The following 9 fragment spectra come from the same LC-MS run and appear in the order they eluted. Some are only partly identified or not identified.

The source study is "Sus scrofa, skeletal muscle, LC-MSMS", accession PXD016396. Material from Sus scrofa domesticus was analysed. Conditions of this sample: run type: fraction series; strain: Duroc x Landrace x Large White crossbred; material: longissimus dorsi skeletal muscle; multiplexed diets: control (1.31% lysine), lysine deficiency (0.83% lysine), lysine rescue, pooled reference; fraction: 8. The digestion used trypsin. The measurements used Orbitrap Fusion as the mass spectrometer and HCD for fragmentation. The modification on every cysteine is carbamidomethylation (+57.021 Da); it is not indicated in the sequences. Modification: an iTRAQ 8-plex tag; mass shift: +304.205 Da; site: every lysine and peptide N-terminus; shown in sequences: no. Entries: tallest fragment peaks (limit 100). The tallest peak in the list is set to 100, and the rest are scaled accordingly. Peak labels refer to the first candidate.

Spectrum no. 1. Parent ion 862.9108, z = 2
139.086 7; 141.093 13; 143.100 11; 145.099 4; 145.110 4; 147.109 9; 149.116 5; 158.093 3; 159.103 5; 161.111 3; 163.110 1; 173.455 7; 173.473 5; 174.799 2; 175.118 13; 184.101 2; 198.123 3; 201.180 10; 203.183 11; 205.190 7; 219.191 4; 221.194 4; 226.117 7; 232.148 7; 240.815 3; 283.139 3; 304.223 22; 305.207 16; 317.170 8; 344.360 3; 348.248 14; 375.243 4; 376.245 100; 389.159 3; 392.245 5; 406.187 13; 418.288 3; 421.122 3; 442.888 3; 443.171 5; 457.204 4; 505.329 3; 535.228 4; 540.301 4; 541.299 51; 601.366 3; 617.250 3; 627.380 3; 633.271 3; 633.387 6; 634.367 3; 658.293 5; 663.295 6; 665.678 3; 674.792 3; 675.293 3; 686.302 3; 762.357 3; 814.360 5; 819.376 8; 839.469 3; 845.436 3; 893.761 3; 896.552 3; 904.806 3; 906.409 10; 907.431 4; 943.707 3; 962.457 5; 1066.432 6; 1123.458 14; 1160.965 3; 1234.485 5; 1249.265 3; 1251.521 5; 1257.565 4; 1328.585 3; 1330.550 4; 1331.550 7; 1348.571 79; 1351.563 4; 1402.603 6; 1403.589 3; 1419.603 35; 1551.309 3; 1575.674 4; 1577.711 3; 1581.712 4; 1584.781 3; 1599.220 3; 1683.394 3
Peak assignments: y(1) at 175.118, y(3) at 406.187, y(4) at 535.228, y(5) at 663.295, y(6) at 762.357, y(7) at 819.376, y(8) at 906.409, y(9) at 1066.432, y(10) at 1123.458, y(11) at 1251.521, y(12) at 1348.571, y(12)²⁺ at 674.792, b(1) at 376.245, b(3) at 601.366, b(7) at 962.457, y(1)-NH3 at 158.093, y(3)-NH3 at 389.159, y(11)-NH3 at 1234.485, y(11)-H2O²⁺ at 617.250, y(12)-H2O at 1330.550, y(12)-NH3 at 1331.550, int. PQ-CO at 198.123, int. PQ at 226.117, int. PQG at 283.139, int. PQGC at 443.171, y(12)²⁺+i at 675.293
Proposed sequence: APQGCSGVQECAR via the M+1 peak
Confidence in the match: 99%
Close rivals: none in contention
Monoisotopic mass: 1722.8084 Da; From protein: Pre-B-cell leukemia homeobox interacting protein 1 (PBXIP1, A0A0B8RTE0); Location: 589-601; Residues the ladder does not order: C11-A12

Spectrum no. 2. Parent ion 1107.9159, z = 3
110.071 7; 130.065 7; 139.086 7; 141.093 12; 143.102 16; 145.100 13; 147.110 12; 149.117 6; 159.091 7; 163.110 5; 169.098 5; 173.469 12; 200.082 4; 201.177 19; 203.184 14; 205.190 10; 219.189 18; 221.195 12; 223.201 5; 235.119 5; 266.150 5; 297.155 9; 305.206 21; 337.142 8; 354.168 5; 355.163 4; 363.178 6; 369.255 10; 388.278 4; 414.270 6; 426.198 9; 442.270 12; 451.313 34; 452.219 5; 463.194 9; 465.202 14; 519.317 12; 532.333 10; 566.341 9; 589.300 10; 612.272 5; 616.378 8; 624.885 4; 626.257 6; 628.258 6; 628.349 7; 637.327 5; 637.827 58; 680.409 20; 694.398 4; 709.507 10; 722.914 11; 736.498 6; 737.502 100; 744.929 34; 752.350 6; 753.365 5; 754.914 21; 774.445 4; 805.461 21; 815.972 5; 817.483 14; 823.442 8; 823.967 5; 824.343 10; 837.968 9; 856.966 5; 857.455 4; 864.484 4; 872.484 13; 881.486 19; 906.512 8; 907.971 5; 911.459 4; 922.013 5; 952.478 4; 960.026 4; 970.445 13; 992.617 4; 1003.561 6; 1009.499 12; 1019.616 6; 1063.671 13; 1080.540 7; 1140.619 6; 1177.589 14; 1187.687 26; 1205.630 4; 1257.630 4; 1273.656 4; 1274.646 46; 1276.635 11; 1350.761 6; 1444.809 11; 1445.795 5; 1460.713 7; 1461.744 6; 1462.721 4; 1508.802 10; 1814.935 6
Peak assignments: y(1) at 451.313, y(2) at 566.341, y(3) at 694.398, y(4) at 823.442, y(5) at 952.478, y(6) at 1009.499, y(7) at 1080.540, y(8) at 1177.589, y(8)²⁺ at 589.300, y(9) at 1274.646, y(9)²⁺ at 637.827, y(11) at 1460.713, b(1) at 737.502, b(1)²⁺ at 369.255, b(4) at 992.617, b(5) at 1063.671, b(5)²⁺ at 532.333, b(7)²⁺ at 616.378, b(8)²⁺ at 680.409, b(9)²⁺ at 744.929, b(10)²⁺ at 837.968, b(11)²⁺ at 881.486, y(9)-NH3 at 1257.630, b(11)-H2O²⁺ at 872.484, b(12)-H2O²⁺ at 922.013, a(1) at 709.507, int. PPA at 266.150, int. PAQ at 297.155, int. PAQE at 426.198, int. PAQEW at 612.272, imm W at 159.091
Proposed sequence: KPGTAPAQEWSVGEPPAGEEQDK via the M+1 peak
Confidence in the match: 99%
Close rivals: none in contention
Monoisotopic mass: 3319.7453 Da; Residues the ladder does not order: P2-T4, P6-A7, G13-E14

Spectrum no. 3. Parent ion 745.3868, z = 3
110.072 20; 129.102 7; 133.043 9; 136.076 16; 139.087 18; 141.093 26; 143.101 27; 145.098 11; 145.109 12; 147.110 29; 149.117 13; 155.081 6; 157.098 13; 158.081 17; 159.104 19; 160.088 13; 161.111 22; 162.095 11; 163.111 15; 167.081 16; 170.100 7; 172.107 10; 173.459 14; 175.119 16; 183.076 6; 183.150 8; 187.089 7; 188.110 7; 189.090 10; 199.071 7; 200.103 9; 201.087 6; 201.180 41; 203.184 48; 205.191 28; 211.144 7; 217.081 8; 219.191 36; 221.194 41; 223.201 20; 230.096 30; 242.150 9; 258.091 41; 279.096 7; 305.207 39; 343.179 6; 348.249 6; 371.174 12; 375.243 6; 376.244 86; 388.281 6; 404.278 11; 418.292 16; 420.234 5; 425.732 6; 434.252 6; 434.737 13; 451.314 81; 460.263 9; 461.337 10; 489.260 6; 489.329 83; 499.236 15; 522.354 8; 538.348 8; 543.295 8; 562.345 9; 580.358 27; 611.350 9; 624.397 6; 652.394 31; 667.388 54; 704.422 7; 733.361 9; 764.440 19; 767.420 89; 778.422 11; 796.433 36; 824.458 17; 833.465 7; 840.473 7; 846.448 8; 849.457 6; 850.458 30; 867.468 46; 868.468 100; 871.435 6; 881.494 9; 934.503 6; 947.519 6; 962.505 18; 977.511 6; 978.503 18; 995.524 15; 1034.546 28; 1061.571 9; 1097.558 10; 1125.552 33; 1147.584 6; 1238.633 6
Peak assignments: y(1) at 451.314, y(2) at 580.358, y(3) at 667.388, y(4) at 796.433, y(5) at 867.468, y(6) at 995.524, b(1) at 376.244, b(2) at 489.329, b(3) at 652.394, b(4) at 767.420, b(5) at 868.468, b(7) at 1125.552, b(8) at 1238.633, y(2)-H2O at 562.345, y(4)-H2O at 778.422, y(5)-H2O at 849.457, y(6)-H2O at 977.511, y(6)-NH3 at 978.503, y(6)-H2O²⁺ at 489.260, b(5)-H2O at 850.458, a(1) at 348.249, a(2) at 461.337, a(3) at 624.397, a(5) at 840.473, a(7) at 1097.558, int. QA-CO at 172.107, int. AE-H2O at 183.076, int. DT-H2O at 199.071, int. QA at 200.103, int. AE at 201.087, int. DT at 217.081, int. PC-CO at 230.096, int. IQ at 242.150, int. PC at 258.091, int. YD at 279.096, int. PCI at 371.174, imm C(cam) at 133.043, imm Y at 136.076
Proposed sequence: AIYDTPCIQAESEK via the M+1 peak
Confidence in the match: 99%
Close rivals: none in contention
Monoisotopic mass: 2232.1558 Da; Residues the ladder does not order: P6-C7

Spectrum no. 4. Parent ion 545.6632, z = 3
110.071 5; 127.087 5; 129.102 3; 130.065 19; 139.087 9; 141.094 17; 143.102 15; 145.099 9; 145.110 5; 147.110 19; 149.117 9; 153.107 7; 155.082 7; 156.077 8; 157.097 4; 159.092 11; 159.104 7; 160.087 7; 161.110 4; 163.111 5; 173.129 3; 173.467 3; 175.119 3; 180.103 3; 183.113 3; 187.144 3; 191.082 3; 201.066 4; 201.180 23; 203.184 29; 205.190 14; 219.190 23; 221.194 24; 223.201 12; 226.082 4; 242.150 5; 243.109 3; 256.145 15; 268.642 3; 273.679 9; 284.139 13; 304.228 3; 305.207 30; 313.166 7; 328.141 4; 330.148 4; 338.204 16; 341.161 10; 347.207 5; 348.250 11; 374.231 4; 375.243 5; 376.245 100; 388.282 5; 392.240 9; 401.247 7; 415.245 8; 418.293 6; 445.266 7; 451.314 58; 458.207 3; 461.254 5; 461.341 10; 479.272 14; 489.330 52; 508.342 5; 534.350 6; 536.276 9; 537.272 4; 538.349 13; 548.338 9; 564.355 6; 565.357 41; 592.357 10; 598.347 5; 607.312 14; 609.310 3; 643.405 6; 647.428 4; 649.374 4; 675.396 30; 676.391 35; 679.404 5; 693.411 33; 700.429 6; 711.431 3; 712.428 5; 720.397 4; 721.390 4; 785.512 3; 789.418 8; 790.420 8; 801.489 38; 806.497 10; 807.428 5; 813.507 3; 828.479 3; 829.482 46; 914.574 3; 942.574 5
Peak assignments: y(1) at 451.314, y(2) at 565.357, y(3) at 693.411, y(3)²⁺ at 347.207, y(4) at 806.497, b(1) at 376.245, b(2) at 489.330, b(4) at 643.405, b(5) at 829.482, b(6) at 942.574, y(2)-NH3 at 548.338, y(3)-NH3 at 676.391, a(1) at 348.250, a(2) at 461.341, a(5) at 801.489, a(6) at 914.574, imm W at 159.092, intact tag at 305.207
Proposed sequence: AIGPWIQNK
Confidence in the match: 99%
Close rivals: none in contention
Monoisotopic mass: 1633.9765 Da; Precursor mass error: -5.4 ppm; From protein: Actinin alpha 2 (ACTN2, A0A8D1QD64); Location: 648-656; Residues the ladder does not order: G3-P4

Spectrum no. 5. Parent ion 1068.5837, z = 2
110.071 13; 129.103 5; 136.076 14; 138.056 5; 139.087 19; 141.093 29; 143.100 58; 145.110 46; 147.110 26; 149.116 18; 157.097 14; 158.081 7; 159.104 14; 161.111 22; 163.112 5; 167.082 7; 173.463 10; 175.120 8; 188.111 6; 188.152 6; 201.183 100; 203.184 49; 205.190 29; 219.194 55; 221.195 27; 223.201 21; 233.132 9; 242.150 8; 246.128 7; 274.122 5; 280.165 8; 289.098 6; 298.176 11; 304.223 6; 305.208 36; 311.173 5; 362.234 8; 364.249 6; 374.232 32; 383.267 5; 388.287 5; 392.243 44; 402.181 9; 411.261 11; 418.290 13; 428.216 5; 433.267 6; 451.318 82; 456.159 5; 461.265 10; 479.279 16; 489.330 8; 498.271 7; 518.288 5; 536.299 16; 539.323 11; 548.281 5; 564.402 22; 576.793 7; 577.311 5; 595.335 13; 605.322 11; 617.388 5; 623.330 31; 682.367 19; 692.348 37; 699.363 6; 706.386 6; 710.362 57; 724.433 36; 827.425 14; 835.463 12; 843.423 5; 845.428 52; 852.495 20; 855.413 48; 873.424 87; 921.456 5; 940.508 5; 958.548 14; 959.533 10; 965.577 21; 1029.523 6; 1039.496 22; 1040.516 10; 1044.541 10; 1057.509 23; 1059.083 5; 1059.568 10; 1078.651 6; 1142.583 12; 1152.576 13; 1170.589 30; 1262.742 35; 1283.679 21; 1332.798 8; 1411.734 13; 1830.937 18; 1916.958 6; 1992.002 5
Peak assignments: y(1) at 451.318, y(2) at 564.402, y(3) at 724.433, y(4) at 852.495, y(5) at 965.577, y(6) at 1078.651, y(8) at 1262.742, b(1) at 392.243, b(2) at 479.279, b(3) at 536.299, b(4) at 623.330, b(5) at 710.362, b(6) at 873.424, b(8) at 1057.509, b(9) at 1170.589, b(10) at 1283.679, b(11) at 1411.734, y(4)-NH3 at 835.463, b(2)-H2O at 461.265, b(3)-H2O at 518.288, b(4)-H2O at 605.322, b(5)-H2O at 692.348, b(6)-H2O at 855.413, b(8)-H2O at 1039.496, b(9)-H2O at 1152.576, a(1) at 364.249, a(4) at 595.335, a(5) at 682.367, a(6) at 845.428, p-H2O²⁺ at 1059.083, p-NH3²⁺ at 1059.568, int. LQ at 242.150, int. CL-CO at 246.128, int. CL at 274.122, int. PSL-H2O at 280.165, int. QC at 289.098, int. PSL at 298.176, int. LQC at 402.181, int. PSLL at 411.261, imm Y at 136.076
Proposed sequence: SSGSSYPSLLQCLK via the M+1 peak
Confidence in the match: 99%
Close rivals: none in contention
Monoisotopic mass: 2134.1554 Da; Residues the ladder does not order: P7-S8

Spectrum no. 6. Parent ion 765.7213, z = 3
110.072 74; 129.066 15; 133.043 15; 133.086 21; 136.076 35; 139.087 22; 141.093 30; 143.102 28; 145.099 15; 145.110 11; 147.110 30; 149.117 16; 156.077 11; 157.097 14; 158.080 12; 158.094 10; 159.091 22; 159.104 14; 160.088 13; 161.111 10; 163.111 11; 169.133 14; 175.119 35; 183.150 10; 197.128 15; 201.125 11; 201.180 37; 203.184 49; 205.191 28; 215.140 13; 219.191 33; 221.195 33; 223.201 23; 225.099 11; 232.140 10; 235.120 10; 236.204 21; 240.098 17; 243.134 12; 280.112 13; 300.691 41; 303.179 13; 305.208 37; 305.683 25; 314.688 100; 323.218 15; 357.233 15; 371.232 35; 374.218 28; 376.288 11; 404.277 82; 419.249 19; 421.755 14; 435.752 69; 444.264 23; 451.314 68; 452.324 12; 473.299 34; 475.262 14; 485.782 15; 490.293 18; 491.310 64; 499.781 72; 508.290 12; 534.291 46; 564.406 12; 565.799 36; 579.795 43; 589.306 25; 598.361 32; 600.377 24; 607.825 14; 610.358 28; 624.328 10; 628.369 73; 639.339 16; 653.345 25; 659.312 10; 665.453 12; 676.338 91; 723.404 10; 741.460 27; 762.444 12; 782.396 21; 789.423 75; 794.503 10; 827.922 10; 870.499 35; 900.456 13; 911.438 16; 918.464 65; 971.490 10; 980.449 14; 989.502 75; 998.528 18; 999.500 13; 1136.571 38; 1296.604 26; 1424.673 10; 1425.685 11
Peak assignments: y(1) at 175.119, y(2) at 232.140, y(3) at 303.179, y(4) at 374.218, y(5) at 475.262, y(6) at 589.306, y(7) at 676.338, y(8) at 789.423, y(9) at 918.464, y(10) at 989.502, y(11) at 1136.571, y(12) at 1296.604, y(13) at 1424.673, b(1) at 404.277, b(2) at 491.310, b(3) at 628.369, b(3)²⁺ at 314.688, b(4) at 741.460, b(4)²⁺ at 371.232, b(5) at 870.499, b(5)²⁺ at 435.752, b(6)²⁺ at 499.781, b(7)²⁺ at 579.795, y(1)-NH3 at 158.094, y(7)-NH3 at 659.312, y(9)-H2O at 900.456, y(10)-H2O at 971.490, b(2)-H2O at 473.299, b(3)-H2O at 610.358, b(3)-H2O²⁺ at 305.683, a(1) at 376.288, a(3) at 600.377, int. AG at 129.066, int. LS at 201.125, int. LE-CO at 215.140, int. SH at 225.099, int. LE at 243.134, imm H at 110.072, imm C(cam) at 133.043, y(13)+i at 1425.685
Proposed sequence: VSHLEQCFAELSNTAAGR via the M+1 peak
Confidence in the match: 99%
Close rivals: none in contention
Monoisotopic mass: 2293.1428 Da; Residues the ladder does not order: none

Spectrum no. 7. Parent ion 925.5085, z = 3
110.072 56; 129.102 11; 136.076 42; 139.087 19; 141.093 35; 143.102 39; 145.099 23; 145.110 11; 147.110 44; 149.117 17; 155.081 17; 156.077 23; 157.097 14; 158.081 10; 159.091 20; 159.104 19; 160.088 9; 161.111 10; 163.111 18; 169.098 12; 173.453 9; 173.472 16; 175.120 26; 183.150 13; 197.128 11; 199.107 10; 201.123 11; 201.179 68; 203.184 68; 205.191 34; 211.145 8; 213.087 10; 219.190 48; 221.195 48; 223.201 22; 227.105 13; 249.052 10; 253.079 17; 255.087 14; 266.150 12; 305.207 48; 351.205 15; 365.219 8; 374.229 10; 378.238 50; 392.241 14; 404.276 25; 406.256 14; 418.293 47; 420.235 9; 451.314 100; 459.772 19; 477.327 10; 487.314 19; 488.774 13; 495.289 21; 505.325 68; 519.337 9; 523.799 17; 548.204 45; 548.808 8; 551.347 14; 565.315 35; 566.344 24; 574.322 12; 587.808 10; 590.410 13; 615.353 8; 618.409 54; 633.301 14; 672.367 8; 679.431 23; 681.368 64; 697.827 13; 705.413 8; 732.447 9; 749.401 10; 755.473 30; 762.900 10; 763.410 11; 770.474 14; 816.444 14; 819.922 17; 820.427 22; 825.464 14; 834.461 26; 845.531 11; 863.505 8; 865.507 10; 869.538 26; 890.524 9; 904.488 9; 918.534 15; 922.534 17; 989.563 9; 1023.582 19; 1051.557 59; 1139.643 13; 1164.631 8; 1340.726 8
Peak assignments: y(1) at 451.314, y(2) at 566.344, y(3) at 679.431, y(4) at 865.507, y(5) at 922.534, y(6) at 1023.582, b(1) at 392.241, b(2) at 505.325, b(3) at 618.409, b(4) at 755.473, b(4)²⁺ at 378.238, b(5) at 918.534, b(5)²⁺ at 459.772, b(6) at 989.563, b(6)²⁺ at 495.289, b(7)²⁺ at 523.799, b(8)²⁺ at 574.322, b(10)²⁺ at 681.368, b(11)²⁺ at 762.900, b(12)²⁺ at 819.922, b(2)-H2O at 487.314, b(8)-H2O²⁺ at 565.315, b(10)-H2O²⁺ at 672.367, a(2) at 477.327, a(3) at 590.410, imm H at 110.072, imm Y at 136.076, imm W at 159.091, b(12)²⁺+i at 820.427
Proposed sequence: SLIHYAGTVDYNITGWLDK
Confidence in the match: 90%
Close rivals: none in contention
Monoisotopic mass: 2773.4900 Da; Precursor mass error: +4.9 ppm; Residues the ladder does not order: V9-D10

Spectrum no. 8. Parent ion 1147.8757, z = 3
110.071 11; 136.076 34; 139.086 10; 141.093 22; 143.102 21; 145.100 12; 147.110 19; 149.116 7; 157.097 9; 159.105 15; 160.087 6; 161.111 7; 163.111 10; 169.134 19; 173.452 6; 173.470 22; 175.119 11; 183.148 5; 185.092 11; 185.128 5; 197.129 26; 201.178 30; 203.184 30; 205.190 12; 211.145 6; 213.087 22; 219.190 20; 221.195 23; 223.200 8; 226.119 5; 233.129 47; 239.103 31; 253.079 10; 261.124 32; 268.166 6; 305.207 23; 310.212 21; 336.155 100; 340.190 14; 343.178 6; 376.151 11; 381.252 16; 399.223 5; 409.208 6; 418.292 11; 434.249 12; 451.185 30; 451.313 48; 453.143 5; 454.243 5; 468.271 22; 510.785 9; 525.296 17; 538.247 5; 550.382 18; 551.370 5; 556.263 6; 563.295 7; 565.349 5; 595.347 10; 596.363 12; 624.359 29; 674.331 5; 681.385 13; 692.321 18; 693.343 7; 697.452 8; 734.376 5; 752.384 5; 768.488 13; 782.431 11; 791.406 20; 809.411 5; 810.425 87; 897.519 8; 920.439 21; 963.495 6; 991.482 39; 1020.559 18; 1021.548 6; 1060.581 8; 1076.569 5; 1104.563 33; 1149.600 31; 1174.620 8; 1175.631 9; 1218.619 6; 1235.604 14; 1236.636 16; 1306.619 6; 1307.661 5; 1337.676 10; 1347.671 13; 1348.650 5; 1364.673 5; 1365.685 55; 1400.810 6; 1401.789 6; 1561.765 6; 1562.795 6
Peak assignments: y(1) at 451.313, y(2) at 550.382, y(3) at 697.452, y(4) at 768.488, y(5) at 897.519, y(6) at 1060.581, y(7) at 1174.620, b(1) at 434.249, b(2) at 563.295, b(4) at 791.406, b(5) at 920.439, b(6) at 991.482, b(7) at 1104.563, b(8) at 1235.604, b(9) at 1306.619, b(3)-H2O at 674.331, a(7) at 1076.569, imm Y at 136.076, intact tag at 305.207, y(7)+i at 1175.631
Proposed sequence: EEEVEALMAGQEDSN[Deamidated]GCINYEAFVK
Confidence in the match: 70%
Close rivals: EEEVEALMAGQEDSNGCIN[Deamidated]YEAFVK [10%]; EEEVEALMAGQEDSNGCINYEAFVK via the M+1 peak [5%]; something unlisted [15%]
The extra dalton could be deamidation or an isotope peak.

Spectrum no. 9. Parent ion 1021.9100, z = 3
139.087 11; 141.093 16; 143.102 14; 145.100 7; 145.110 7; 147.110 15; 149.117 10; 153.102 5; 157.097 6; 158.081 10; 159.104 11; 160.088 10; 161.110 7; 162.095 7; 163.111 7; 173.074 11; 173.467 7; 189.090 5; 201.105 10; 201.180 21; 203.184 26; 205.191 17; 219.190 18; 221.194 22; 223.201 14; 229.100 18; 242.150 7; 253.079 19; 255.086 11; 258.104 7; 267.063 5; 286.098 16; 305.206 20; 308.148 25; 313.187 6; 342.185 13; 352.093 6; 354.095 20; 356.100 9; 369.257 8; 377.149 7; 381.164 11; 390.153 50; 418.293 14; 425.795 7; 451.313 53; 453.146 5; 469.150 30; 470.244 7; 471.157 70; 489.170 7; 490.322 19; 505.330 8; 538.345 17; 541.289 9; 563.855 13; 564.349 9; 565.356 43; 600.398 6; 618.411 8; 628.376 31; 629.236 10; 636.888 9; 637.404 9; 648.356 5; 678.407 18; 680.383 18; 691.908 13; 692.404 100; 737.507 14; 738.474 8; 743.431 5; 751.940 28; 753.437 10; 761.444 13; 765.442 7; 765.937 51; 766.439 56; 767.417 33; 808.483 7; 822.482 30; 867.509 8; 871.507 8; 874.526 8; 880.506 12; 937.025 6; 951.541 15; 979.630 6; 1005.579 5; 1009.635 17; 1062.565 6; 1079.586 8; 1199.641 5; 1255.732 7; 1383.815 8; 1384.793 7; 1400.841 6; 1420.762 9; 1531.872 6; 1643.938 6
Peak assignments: y(1) at 451.313, y(2) at 565.356, y(3) at 680.383, y(4) at 767.417, y(5) at 880.506, y(6) at 951.541, y(7) at 1079.586, y(10) at 1420.762, b(1) at 737.507, b(1)²⁺ at 369.257, b(2)²⁺ at 425.795, b(3) at 979.630, b(3)²⁺ at 490.322, b(4)²⁺ at 563.855, b(5) at 1255.732, b(5)²⁺ at 628.376, b(6) at 1383.815, b(6)²⁺ at 692.404, b(7)²⁺ at 765.937, b(8) at 1643.938, b(8)²⁺ at 822.482, y(7)-NH3 at 1062.565, int. LQA at 313.187, b(7)²⁺+i at 766.439
Proposed sequence: KIEFEQFLPMLQAISN[Deamidated]NK
Confidence in the match: 98%
Close rivals: none in contention
Monoisotopic mass: 3062.7243 Da; Precursor mass error: -5.2 ppm; Residues the ladder does not order: P9-L11